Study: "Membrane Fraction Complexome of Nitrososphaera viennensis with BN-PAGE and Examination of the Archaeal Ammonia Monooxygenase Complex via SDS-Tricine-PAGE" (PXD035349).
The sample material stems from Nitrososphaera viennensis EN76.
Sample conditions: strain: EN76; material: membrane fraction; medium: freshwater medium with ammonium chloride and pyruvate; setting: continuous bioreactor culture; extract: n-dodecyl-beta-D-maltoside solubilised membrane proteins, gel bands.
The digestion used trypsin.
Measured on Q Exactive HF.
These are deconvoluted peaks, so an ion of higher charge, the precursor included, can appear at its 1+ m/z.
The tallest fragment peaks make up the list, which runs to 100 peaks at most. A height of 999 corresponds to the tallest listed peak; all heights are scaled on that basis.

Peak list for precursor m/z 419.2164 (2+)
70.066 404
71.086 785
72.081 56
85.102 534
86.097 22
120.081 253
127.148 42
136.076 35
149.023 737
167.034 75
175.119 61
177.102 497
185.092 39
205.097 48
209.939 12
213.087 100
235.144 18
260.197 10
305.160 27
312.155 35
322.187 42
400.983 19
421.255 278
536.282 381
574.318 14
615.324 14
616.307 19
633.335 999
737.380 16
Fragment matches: 175.12 (y1 +R), 322.19 (y2 +F), 421.26 (y3 +V), 536.28 (y4 +D), 633.34 (y5 +P), 205.10 (b2 +GF), 305.16 (y2-NH3), 615.32 (y5-H2O), 616.31 (y5-NH3), 177.10 (a2), 185.09 (int. PD-CO), 213.09 (int. PD), 312.16 (int. PDV), 70.07 (imm. P), 72.08 (imm. V), 120.08 (imm. F)
Candidate peptides:
1. GFPDVFR | 0.99
PTMs: none
Monoisotopic mass: 836.4181 Da
Precursor mass error: +0.2 ppm
Explained intensity: 58%
Bond coverage: 5 of 6
Protein: tRNA (guanine(46)-N(7))-methyltransferase (NVIE_015460, A0A060HKM2)
Precursor neutral mass: 836.418 Da
Order not shown by the fragments: G1-F2